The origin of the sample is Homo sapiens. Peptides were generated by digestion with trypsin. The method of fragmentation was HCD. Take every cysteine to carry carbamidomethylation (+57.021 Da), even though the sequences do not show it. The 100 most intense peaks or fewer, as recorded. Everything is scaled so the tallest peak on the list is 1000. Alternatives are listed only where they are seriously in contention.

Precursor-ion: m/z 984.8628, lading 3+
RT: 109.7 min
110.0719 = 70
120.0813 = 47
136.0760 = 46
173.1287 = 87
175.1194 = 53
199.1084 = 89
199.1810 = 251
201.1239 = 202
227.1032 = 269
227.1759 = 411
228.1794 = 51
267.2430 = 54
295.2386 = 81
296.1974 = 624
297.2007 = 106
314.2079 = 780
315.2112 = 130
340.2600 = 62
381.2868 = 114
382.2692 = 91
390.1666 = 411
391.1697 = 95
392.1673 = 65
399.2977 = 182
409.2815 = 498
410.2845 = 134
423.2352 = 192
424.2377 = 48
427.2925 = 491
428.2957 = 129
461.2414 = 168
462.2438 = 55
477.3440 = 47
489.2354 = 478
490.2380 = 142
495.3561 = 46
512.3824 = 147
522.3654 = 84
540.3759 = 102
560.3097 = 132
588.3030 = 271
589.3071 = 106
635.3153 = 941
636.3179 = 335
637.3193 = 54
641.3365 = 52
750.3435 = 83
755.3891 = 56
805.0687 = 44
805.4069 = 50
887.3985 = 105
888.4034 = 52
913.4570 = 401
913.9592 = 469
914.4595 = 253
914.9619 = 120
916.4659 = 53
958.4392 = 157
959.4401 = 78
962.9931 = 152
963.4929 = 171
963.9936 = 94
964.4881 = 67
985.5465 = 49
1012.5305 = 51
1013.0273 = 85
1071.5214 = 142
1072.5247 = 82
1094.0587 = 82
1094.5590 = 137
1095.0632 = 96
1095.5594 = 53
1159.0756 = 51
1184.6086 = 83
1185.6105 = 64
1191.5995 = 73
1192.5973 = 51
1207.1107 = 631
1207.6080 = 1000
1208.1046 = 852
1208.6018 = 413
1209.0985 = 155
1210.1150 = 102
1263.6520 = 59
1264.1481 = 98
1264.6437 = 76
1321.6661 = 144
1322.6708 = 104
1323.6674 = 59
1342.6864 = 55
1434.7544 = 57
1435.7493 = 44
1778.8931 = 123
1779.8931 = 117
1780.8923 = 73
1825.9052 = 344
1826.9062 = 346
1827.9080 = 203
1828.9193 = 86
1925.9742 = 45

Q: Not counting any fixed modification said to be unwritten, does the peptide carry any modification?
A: No.

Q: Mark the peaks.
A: 110.0719 = imm. H, 120.0813 = imm. F, 136.0760 = imm. Y, 173.1287 = internal-LS-CO, 175.1194 = y1, 199.1084 = internal-PE-CO, 199.1810 = a2, 201.1239 = internal-LS, 227.1032 = internal-PE, 227.1759 = b2, 228.1794 = b2 13C, 296.1974 = b3-H2O, 297.2007 = b3-H2O 13C, 314.2079 = b3, 315.2112 = b3 13C, 390.1666 = internal-PEY, 391.1697 = internal-PEY 13C, 392.1673 = internal-PYM, 399.2977 = a4, 409.2815 = b4-H2O, 410.2845 = b4-H2O 13C, 423.2352 = y3, 424.2377 = y3 13C, 427.2925 = b4, 428.2957 = b4 13C, 489.2354 = internal-PEYV, 490.2380 = internal-PEYV 13C, 512.3824 = a5, 522.3654 = b5-H2O, 540.3759 = b5, 588.3030 = internal-PEYVV, 589.3071 = internal-PEYVV 13C, 635.3153 = y5, 636.3179 = y5 13C, 637.3193 = y5 13C2, 750.3435 = y6, 755.3891 = internal-PYMIHL, 887.3985 = y7, 888.4034 = y7 13C, 913.4570 = y15++, 913.9592 = y15++ 13C, 914.4595 = y15++ 13C2, 914.9619 = y15++ 13C3, 958.4392 = y8, 959.4401 = y8 13C, 962.9931 = y16++, 963.4929 = y16++ 13C, 963.9936 = y16++ 13C2, 964.4881 = y16++ 13C3, 1012.5305 = y17++, 1013.0273 = y17++ 13C, 1071.5214 = y9, 1072.5247 = y9 13C, 1094.0587 = y18++, 1094.5590 = y18++ 13C, 1095.0632 = y18++ 13C2, 1095.5594 = y18++ 13C3, 1184.6086 = y10, 1185.6105 = y10 13C, 1207.1107 = y20++, 1207.6080 = y20++ 13C, 1208.1046 = y20++ 13C2, 1208.6018 = y20++ 13C3, 1263.6520 = y21++, 1264.1481 = y21++ 13C, 1264.6437 = y21++ 13C2, 1321.6661 = y11, 1322.6708 = y11 13C, 1323.6674 = y11 13C2, 1434.7544 = y12, 1435.7493 = y12 13C, 1825.9052 = y15, 1826.9062 = y15 13C, 1827.9080 = y15 13C2, 1828.9193 = y15 13C3

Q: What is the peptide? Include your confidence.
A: LLSLLPEYVVPYMIHLLAHDPDFTR [99%]

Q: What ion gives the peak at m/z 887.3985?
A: m/z 887.3985 represents y7, namely the last 7 residues (HDPDFTR), charge 1+.